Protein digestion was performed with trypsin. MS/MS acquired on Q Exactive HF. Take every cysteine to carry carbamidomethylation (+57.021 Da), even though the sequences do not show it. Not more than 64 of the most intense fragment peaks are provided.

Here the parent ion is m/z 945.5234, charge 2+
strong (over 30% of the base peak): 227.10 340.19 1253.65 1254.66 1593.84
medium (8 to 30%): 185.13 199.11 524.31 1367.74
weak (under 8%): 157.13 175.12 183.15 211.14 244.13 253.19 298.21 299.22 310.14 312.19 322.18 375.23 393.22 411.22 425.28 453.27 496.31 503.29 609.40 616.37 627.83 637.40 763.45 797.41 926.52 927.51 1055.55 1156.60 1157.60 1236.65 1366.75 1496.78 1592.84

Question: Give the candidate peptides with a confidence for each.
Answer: LALPELPTEYFIQSLR
Certainty: 99%

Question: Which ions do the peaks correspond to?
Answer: 157.13 a2; 175.12 y1; 185.13 b2; 298.21 b3; 312.19 int(LPT); 322.18 int(LPE-H2O); 340.19 int(LPE); 375.23 y3; 411.22 int(ALPE); 453.27 int(LPEL); 496.31 a5; 503.29 y4; 524.31 b5; 609.40 a6; 616.37 y5; 637.40 b6; 763.45 y6; 926.52 y7; 1055.55 y8; 1156.60 y9; 1253.65 y10; 1366.75 y11; 1592.84 y13

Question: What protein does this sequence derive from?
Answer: Branched-chain amino acid aminotransferase (NMQ05_10025, A0ACD4B1Y8, Microbacterium maritypicum), residues 116 to 131 (not unique: other genes encoding it, 1).

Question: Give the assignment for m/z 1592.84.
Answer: The ion y13 gives the peak at m/z 1592.84; it corresponds to the last 13 residues (PELPTEYFIQSLR), charge 1+.